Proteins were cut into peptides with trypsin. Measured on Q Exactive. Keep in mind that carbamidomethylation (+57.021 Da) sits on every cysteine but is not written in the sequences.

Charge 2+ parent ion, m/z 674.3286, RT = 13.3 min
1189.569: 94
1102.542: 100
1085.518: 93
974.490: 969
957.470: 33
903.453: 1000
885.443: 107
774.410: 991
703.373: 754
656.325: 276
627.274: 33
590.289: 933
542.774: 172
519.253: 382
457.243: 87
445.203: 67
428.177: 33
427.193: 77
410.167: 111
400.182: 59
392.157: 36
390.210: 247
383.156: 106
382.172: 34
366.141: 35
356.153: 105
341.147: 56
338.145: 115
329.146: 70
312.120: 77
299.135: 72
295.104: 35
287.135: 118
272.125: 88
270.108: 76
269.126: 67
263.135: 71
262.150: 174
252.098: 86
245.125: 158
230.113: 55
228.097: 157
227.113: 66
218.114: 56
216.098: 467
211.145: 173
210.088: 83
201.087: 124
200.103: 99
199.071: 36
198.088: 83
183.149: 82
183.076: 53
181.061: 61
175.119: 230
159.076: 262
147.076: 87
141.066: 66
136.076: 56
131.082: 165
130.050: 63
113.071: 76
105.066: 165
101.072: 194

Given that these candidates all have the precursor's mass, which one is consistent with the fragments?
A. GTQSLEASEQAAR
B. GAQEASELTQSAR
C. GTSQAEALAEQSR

Choice C (GTSQAEALAEQSR).

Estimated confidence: confident
Peak assignments:
175.119	y1
262.150	y2
390.210	y3
519.253	y4
590.289	y5
703.373	y6
774.410	y7
903.453	y8
974.490	y9
1102.542	y10
159.076	b2
445.203	b5
245.125	y2-NH3
885.443	y8-H2O
957.470	y9-NH3
1085.518	y10-NH3
542.774	y10-H2O++
141.066	b2-H2O
228.097	b3-H2O
356.153	b4-H2O
427.193	b5-H2O
428.177	b5-NH3
627.274	b7-H2O
131.082	a2
218.114	a3
183.076	internal-AE-H2O
198.088	internal-SQ-H2O
200.103	internal-QA
201.087	internal-AE
216.098	internal-SQ
269.126	internal-SQA-H2O
272.125	internal-AEA
287.135	internal-SQA
329.146	internal-QAE
400.182	internal-QAEA
101.072	Imm-Q